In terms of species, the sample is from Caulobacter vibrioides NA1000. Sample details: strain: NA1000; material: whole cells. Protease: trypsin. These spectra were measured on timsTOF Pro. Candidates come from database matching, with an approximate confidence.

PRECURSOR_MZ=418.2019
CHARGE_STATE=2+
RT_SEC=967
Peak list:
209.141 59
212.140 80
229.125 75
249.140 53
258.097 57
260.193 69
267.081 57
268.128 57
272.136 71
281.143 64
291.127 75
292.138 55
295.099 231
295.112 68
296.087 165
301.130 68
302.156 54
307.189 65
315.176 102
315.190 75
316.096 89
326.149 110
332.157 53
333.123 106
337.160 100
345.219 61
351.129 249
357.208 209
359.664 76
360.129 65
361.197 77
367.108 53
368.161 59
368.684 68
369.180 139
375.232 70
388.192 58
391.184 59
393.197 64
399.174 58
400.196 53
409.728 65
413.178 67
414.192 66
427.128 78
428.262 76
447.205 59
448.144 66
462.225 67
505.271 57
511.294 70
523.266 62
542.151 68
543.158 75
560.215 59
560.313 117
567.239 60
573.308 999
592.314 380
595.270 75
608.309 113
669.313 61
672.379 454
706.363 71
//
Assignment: ENSMNIK
Conf.: probable
Runners-up: n/a
Modifications: none
Formula: C33H58N10O13S
Bond coverage: 4 of 6
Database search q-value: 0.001
Organism: Caulobacter vibrioides
Measured neutral mass: 834.389 Da
Fragment matches: {"260.193": "y2", "357.208": "y3-NH3", "505.271": "y4", "592.314": "y5", "706.363": "y6"}